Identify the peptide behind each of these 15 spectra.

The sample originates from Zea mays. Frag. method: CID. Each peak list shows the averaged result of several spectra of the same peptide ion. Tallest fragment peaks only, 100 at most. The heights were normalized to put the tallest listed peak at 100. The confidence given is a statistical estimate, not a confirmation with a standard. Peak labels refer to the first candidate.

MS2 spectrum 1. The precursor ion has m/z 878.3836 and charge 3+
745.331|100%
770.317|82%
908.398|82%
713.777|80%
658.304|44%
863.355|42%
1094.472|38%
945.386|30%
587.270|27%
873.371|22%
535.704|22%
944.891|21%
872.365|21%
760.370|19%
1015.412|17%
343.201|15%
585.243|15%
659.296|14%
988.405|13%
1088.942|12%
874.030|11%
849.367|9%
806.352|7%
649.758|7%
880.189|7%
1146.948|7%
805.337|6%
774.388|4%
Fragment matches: 343.201 [y3] | 587.270 [y5] | 658.304 [y6] | 745.331 [y7] | 908.398 [y8] | 1094.472 [y9] | 713.777 [b12^2] | 770.317 [b13^2] | 863.355 [b14^2] | 944.891 [b15^2] | 988.405 [b16^2] | 872.365 [p-18^3] | 659.296 [y6 M+1] | 945.386 [b15^2 M+1]
Assignment: GEYHAC[+57.0215]HDVVEELWYSAEDPAR (confidence 0.90)
Formula: C115H161N31O39S

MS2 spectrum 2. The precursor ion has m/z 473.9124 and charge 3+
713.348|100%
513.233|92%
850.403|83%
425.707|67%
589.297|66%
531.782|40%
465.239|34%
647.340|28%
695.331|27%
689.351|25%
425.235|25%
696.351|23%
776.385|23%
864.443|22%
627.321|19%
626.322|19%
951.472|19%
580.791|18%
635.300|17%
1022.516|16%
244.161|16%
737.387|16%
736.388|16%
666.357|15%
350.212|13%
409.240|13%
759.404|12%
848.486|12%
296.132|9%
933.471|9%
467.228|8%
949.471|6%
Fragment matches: 513.233 [y5] | 626.322 [y6] | 713.348 [y7] | 850.403 [y8] | 425.707 [y8^2] | 949.471 [y9] | 531.782 [y10^2] | 589.297 [y11^2] | 296.132 [y3-18] | 695.331 [y7-18] | 580.791 [y11-17^2] | 689.351 [b6-18] | 776.385 [b7-18] | 350.212 [LVH internal] | 465.239 [DLVH internal]
Assignment: ELDLVHSIAQSAH (confidence 0.99)
Formula: C61H98N18O21

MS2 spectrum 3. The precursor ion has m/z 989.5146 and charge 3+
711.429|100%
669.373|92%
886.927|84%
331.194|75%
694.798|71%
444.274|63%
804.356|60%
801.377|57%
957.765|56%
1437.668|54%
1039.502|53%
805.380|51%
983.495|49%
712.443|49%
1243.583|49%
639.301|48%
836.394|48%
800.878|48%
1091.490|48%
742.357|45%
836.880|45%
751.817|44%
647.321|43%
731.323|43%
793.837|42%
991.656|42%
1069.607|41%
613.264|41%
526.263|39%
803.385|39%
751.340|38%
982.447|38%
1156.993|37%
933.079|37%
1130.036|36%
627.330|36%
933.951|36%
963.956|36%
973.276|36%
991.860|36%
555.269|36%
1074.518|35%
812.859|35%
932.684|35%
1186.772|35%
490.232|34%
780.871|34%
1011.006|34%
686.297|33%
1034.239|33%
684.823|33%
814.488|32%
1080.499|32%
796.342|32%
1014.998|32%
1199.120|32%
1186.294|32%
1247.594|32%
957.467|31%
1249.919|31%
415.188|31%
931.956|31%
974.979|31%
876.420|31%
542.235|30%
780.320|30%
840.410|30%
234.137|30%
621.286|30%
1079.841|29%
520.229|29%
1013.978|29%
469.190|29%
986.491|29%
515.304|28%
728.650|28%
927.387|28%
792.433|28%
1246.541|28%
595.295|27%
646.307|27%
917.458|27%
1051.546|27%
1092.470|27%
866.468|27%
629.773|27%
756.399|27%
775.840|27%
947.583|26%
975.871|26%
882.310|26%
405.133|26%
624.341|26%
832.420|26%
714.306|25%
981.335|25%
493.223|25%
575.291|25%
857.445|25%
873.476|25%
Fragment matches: 234.137 [y2] | 331.194 [y3] | 444.274 [y4] | 515.304 [y5] | 711.429 [y7] | 646.307 [b7] | 840.410 [b9] | 1051.546 [y10-17] | 983.495 [p-18^3] | 712.443 [y7 M+1]
Assignment: FPSVSGAPPSSDQMIVAVQQQTPVALPSK (confidence 0.90)
Formula: C131H212N34O42S

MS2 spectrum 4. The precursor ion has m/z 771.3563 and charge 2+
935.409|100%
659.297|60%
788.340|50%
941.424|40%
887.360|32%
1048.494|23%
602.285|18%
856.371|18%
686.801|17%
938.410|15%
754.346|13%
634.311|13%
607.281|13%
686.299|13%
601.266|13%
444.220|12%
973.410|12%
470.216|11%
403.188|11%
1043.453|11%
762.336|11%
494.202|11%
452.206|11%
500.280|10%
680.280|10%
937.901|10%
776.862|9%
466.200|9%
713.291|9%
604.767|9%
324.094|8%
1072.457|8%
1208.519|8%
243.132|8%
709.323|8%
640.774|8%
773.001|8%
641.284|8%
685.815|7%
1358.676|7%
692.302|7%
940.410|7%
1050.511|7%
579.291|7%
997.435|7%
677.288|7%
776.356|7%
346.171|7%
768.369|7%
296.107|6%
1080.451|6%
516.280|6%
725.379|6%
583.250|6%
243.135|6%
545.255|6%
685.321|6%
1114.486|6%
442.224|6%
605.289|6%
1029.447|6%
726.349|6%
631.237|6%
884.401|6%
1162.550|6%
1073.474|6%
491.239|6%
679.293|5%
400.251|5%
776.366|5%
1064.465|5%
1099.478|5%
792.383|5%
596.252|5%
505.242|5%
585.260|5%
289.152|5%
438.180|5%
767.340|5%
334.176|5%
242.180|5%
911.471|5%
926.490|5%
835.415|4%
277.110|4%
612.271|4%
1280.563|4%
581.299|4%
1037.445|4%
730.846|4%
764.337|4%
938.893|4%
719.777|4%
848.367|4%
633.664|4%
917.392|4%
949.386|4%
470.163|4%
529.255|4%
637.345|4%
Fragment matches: 444.220 [y4] | 545.255 [y5] | 602.285 [y6] | 659.297 [y7] | 788.340 [y8] | 935.409 [y9] | 1048.494 [y10] | 1208.519 [y11] | 604.767 [y11^2] | 686.299 [y12^2] | 334.176 [b3] | 494.202 [b4] | 607.281 [b5] | 754.346 [b6] | 940.410 [b8] | 997.435 [b9] | 585.260 [y6-17] | 641.284 [y7-18] | 917.392 [y9-18] | 596.252 [y11-17^2] | 677.288 [y12-18^2] | 1080.451 [b10-18] | 466.200 [a4] | 579.291 [a5] | 726.349 [a6] | 762.336 [p-18^2] | 277.110 [FE internal] | 296.107 [YC[+57.0215]-28 internal] | 324.094 [YC[+57.0215] internal] | 686.801 [y12^2 M+1]
Assignment: GIYC[+57.0215]IFEGGTPDGR (confidence 0.99)
Formula: C67H100N18O22S

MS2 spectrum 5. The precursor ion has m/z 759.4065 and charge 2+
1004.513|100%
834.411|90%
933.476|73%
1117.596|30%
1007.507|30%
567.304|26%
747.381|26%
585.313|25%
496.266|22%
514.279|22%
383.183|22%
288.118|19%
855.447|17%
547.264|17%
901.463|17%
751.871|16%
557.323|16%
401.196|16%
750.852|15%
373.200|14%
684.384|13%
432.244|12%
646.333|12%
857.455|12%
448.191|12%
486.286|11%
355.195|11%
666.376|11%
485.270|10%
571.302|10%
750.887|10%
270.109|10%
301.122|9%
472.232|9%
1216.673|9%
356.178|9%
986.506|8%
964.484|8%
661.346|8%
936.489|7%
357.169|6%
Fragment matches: 432.244 [y4] | 547.264 [y5] | 646.333 [y6] | 747.381 [y7] | 834.411 [y8] | 933.476 [y9] | 1004.513 [y10] | 1117.596 [y11] | 666.376 [y13^2] | 288.118 [b3] | 401.196 [b4] | 514.279 [b5] | 585.313 [b6] | 684.384 [b7] | 986.506 [y10-18] | 270.109 [b3-18] | 383.183 [b4-18] | 496.266 [b5-18] | 567.304 [b6-18] | 373.200 [a4] | 486.286 [a5] | 557.323 [a6] | 750.887 [p-17^2]
Assignment: EGTLLAVSTVDN[+0.9840]GIK (confidence 0.99)
Formula: C65H112N16O25

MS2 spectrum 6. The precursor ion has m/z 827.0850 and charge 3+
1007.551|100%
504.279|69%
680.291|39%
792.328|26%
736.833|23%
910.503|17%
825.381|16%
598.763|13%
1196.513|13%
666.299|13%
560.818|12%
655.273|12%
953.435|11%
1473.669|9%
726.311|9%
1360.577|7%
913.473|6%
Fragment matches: 910.503 [y8] | 1007.551 [y9] | 504.279 [y9^2] | 560.818 [y10^2] | 655.273 [b6] | 726.311 [b7] | 825.381 [b8] | 953.435 [b9] | 1196.513 [b11]
Assignment: GPEGWQAVQENYLPPSVHVFPK (confidence 0.85)
Formula: C116H167N29O32

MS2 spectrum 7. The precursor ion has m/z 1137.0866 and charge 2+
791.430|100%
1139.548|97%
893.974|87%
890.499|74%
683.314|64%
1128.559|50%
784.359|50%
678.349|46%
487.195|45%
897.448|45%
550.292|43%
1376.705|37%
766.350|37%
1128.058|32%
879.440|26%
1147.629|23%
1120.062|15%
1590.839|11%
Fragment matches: 550.292 [y4] | 678.349 [y5] | 791.430 [y6] | 890.499 [y7] | 1147.629 [y10] | 1376.705 [y12] | 1590.839 [y14] | 893.974 [y16^2] | 487.195 [b4] | 683.314 [b6] | 784.359 [b7] | 897.448 [b8] | 766.350 [b7-18] | 879.440 [b8-18] | 1128.058 [p-18^2] | 1128.559 [p-17^2]
Assignment: ELDEPVTLNDGTVVLQFEVR (confidence 0.90)
Formula: C100H161N25O35

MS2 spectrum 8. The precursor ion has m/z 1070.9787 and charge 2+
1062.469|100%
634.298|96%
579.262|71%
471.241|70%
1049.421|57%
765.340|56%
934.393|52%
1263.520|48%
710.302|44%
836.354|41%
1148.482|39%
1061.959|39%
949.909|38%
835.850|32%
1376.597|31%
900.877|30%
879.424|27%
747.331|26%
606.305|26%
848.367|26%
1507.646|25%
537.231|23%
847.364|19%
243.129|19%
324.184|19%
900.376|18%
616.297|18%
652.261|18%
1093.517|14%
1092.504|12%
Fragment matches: 579.262 [y4] | 710.302 [y5] | 847.364 [y6] | 934.393 [y7] | 1049.421 [y8] | 1148.482 [y9] | 1263.520 [y10] | 1376.597 [y11] | 1507.646 [y12] | 835.850 [y13^2] | 900.376 [y14^2] | 949.909 [y15^2] | 243.129 [b2] | 471.241 [b4] | 634.298 [b5] | 765.340 [b6] | 1092.504 [b9] | 324.184 [b3-18] | 616.297 [b5-18] | 747.331 [b6-18] | 606.305 [a5] | 1061.959 [p-18^2] | 1062.469 [p-17^2] | 537.231 [EYML internal] | 836.354 [y13^2 M+1] | 900.877 [y14^2 M+1] | 1093.517 [b9 M+1]
Assignment: EIVEYMLDVDSHMWSMR (confidence 0.99)
Formula: C93H141N23O29S3

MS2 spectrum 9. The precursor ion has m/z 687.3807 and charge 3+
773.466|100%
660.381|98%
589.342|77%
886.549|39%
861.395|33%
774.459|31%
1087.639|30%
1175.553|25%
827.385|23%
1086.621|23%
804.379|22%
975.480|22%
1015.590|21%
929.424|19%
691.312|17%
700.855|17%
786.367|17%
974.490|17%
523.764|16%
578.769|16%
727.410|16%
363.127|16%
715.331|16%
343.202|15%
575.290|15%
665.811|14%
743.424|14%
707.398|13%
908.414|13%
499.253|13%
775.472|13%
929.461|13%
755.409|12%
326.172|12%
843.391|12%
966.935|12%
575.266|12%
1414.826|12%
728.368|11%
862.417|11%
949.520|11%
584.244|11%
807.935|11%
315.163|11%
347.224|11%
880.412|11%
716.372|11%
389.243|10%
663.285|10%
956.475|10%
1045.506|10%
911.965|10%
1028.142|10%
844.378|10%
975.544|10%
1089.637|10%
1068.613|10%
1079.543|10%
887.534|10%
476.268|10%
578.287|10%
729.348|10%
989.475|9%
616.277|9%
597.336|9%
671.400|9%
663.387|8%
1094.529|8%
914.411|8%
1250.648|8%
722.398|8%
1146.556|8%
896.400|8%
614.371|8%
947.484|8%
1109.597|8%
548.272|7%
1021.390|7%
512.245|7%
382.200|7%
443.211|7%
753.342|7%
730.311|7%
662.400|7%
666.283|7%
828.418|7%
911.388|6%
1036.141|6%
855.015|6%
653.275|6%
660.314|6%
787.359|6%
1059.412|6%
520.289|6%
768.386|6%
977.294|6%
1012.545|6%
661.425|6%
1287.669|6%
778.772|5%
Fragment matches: 347.224 [y3] | 476.268 [y4] | 589.342 [y5] | 660.381 [y6] | 773.466 [y7] | 886.549 [y8] | 1015.590 [y9] | 1086.621 [y10] | 1414.826 [y14] | 743.424 [y15^2] | 807.935 [y16^2] | 575.290 [b6] | 804.379 [b9] | 861.395 [b10] | 974.490 [b11] | 1045.506 [b12] | 1287.669 [b14] | 1068.613 [y10-18] | 786.367 [b9-18] | 843.391 [b10-18] | 956.475 [b11-18] | 774.459 [y7 M+1] | 775.472 [y7 M+2] | 787.359 [b9-18 M+1] | 1087.639 [y10 M+1]
Assignment: FLGAGEAGTGIAELIALEISK (confidence 0.99)
Formula: C93H154N22O30

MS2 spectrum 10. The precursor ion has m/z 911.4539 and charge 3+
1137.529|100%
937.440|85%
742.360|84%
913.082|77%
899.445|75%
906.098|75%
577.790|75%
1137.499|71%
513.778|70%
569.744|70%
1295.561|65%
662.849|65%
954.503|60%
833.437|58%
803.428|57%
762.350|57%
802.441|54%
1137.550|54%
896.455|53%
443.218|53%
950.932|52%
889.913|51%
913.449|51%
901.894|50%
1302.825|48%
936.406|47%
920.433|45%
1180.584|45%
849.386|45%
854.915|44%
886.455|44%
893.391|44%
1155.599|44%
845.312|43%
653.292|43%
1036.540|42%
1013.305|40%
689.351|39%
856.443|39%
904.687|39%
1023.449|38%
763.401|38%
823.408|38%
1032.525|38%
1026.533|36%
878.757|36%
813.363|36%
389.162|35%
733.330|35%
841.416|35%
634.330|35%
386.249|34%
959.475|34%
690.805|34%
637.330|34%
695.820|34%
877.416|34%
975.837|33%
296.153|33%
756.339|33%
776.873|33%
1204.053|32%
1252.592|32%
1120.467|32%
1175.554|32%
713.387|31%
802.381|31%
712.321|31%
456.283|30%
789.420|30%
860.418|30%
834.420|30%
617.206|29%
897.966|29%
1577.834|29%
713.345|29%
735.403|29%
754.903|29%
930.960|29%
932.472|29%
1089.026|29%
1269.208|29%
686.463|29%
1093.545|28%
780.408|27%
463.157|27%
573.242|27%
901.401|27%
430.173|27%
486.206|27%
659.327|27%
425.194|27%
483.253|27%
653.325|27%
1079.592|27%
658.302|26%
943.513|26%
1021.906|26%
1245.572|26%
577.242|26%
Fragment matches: 762.350 [y7] | 849.386 [y8] | 425.194 [y8^2] | 936.406 [y9] | 1023.449 [y10] | 1137.499 [y11] | 1295.561 [y13] | 733.330 [y15^2] | 889.913 [y18^2] | 1089.026 [y22^2] | 1245.572 [y25^2] | 443.218 [b4] | 742.360 [b7] | 841.416 [b8] | 954.503 [b9] | 573.242 [y5-17] | 1120.467 [y11-17] | 695.820 [y14-18^2] | 937.440 [y19-18^2] | 296.153 [b3-18] | 653.325 [b6-18] | 823.408 [b8-18] | 1577.834 [b16-18]
Assignment: ELAELDAVLAELGLSANSSSTAQDAEK (confidence 0.99)
Formula: C114H190N30O47

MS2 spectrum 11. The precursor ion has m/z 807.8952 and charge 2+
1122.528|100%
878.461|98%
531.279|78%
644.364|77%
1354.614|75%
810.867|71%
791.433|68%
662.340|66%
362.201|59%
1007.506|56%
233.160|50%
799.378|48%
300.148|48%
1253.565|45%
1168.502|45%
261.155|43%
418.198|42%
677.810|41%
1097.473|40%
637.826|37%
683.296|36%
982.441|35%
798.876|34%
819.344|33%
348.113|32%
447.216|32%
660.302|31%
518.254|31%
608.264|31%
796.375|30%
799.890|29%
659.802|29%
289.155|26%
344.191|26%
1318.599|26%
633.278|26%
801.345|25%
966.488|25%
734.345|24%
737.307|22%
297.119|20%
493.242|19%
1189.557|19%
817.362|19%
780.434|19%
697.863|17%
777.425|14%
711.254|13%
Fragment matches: 289.155 [y2] | 418.198 [y3] | 531.279 [y4] | 644.364 [y5] | 791.433 [y6] | 878.461 [y7] | 1007.506 [y8] | 1122.528 [y9] | 1253.565 [y10] | 1354.614 [y11] | 677.810 [y11^2] | 734.345 [y12^2] | 261.155 [b2] | 362.201 [b3] | 493.242 [b4] | 608.264 [b5] | 737.307 [b6] | 344.191 [b3-18] | 233.160 [a2] | 798.876 [p-18^2] | 799.378 [p-17^2] | 348.113 [TMD internal] | 799.890 [p-17^2 M+1]
Assignment: FITMDESFLLENR (confidence 0.99)
Formula: C72H111N17O23S

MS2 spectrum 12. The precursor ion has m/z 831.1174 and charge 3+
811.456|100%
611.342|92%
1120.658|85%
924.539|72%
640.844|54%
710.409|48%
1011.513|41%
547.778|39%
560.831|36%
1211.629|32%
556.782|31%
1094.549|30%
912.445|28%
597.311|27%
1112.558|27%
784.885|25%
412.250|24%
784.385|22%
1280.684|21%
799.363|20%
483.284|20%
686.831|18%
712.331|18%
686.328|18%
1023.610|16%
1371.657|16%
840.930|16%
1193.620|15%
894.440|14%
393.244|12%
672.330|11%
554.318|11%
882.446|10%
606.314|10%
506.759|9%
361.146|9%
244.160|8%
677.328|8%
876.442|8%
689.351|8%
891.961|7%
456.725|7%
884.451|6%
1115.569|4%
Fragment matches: 244.160 [y2] | 412.250 [y4] | 483.284 [y5] | 554.318 [y6] | 611.342 [y7] | 710.409 [y8] | 811.456 [y9] | 924.539 [y10] | 1023.610 [y11] | 1120.658 [y12] | 560.831 [y12^2] | 1280.684 [y13] | 640.844 [y13^2] | 712.331 [b7] | 799.363 [b8] | 912.445 [b9] | 456.725 [b9^2] | 1011.513 [b10] | 1112.558 [b11] | 556.782 [b11^2] | 1211.629 [b12] | 606.314 [b12^2] | 1371.657 [b13] | 686.328 [b13^2] | 784.385 [b15^2] | 840.930 [b16^2] | 894.440 [b9-18] | 1094.549 [b11-18] | 547.778 [b11-18^2] | 1193.620 [b12-18] | 597.311 [b12-18^2] | 677.328 [b13-18^2] | 882.446 [b17-18^2] | 1115.569 [b23-18^2] | 884.451 [a9] | 361.146 [TVC[+57.0215] internal] | 686.831 [b13^2 M+1] | 784.885 [b15^2 M+1]
Assignment: FAGEHGISLVTVC[+57.0215]PVITVGAAPAPK (confidence 0.99)
Formula: C113H183N29O32S

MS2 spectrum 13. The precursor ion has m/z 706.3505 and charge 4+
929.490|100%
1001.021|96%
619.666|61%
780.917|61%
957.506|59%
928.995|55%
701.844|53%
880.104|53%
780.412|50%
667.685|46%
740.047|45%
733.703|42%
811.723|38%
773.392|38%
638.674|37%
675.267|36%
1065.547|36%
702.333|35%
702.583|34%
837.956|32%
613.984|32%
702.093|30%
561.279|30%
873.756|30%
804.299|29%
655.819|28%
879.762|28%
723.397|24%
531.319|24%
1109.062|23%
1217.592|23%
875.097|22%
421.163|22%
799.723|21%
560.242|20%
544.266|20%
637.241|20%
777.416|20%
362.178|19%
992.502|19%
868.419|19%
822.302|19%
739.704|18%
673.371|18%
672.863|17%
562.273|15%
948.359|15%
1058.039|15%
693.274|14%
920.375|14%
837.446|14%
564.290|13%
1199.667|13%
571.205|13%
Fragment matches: 561.279 [y5] | 672.863 [y12^2] | 723.397 [y13^2] | 780.412 [y14^2] | 928.995 [y17^2] | 619.666 [y17^3] | 957.506 [y18^2] | 638.674 [y18^3] | 1001.021 [y19^2] | 667.685 [y19^3] | 1065.547 [y20^2] | 1109.062 [y21^2] | 739.704 [y21^3] | 773.392 [y22^3] | 811.723 [y23^3] | 879.762 [y25^3] | 693.274 [b7] | 822.302 [b8] | 544.266 [y5-17] | 992.502 [y19-17^2] | 675.267 [b7-18] | 804.299 [b8-18] | 948.359 [b10-18] | 701.844 [p-18^4] | 702.093 [p-17^4] | 421.163 [GFDT internal] | 562.273 [y5 M+1] | 673.371 [y12^2 M+1] | 702.333 [p-17^4 M+1] | 702.583 [p-17^4 M+2] | 740.047 [y21^3 M+1] | 780.917 [y14^2 M+1] | 880.104 [y25^3 M+1] | 929.490 [y17^2 M+1]
Assignment: GQGFDTSESGPSLNTTRPTISKPTESK (confidence 0.99)
Formula: C118H192N34O46

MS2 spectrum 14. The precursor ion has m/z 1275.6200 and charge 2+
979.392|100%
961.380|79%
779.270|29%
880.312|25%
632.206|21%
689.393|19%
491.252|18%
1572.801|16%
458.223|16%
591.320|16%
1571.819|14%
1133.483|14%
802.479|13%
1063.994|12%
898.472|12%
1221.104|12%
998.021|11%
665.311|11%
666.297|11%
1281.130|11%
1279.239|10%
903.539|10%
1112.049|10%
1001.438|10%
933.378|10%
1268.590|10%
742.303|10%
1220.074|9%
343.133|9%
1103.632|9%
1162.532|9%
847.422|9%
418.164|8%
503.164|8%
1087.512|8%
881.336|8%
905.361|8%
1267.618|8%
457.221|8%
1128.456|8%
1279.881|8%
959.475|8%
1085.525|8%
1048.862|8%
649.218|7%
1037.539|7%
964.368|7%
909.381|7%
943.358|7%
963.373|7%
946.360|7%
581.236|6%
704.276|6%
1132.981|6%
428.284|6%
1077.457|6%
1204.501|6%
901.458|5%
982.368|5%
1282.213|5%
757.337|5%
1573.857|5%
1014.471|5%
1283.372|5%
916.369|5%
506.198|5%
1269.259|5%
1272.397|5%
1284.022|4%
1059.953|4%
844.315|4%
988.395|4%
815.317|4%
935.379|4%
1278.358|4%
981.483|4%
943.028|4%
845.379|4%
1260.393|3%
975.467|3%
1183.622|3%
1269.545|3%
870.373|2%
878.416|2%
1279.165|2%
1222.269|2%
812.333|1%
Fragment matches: 491.252 [y5] | 689.393 [y7] | 802.479 [y8] | 1103.632 [y11] | 1571.819 [y16] | 343.133 [b4] | 503.164 [b5] | 632.206 [b6] | 779.270 [b7] | 880.312 [b8] | 979.392 [b9] | 1133.483 [b11] | 1204.501 [b12] | 961.380 [b9-18] | 1572.801 [y16 M+1]
Assignment: GGPMC[+57.0215]EFTVPGAQDTTVLVVGATSR (confidence 0.99)
Formula: C108H176N30O37S2

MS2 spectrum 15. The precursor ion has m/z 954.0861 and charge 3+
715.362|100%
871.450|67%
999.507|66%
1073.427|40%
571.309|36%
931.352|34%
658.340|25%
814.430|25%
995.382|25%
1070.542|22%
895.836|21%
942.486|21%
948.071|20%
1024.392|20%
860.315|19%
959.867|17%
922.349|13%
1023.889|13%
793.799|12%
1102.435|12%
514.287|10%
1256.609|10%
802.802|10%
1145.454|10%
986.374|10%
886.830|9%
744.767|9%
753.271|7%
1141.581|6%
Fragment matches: 514.287 [y4] | 571.309 [y5] | 658.340 [y6] | 715.362 [y7] | 814.430 [y8] | 871.450 [y9] | 942.486 [y10] | 999.507 [y11] | 1070.542 [y12] | 1141.581 [y13] | 1256.609 [y14] | 753.271 [b15^2] | 802.802 [b16^2] | 860.315 [b17^2] | 895.836 [b18^2] | 931.352 [b19^2] | 959.867 [b20^2] | 995.382 [b21^2] | 1023.889 [b22^2] | 1073.427 [b23^2] | 1145.454 [b25^2] | 793.799 [b16-18^2] | 886.830 [b18-18^2] | 922.349 [b19-18^2] | 986.374 [b21-18^2] | 948.071 [p-18^3] | 1024.392 [b22^2 M+1]
Assignment: GDGAHPGYSDEGTC[+57.0215]TVDAAGAGVGSGPELR (confidence 0.90)
Formula: C116H178N36O47S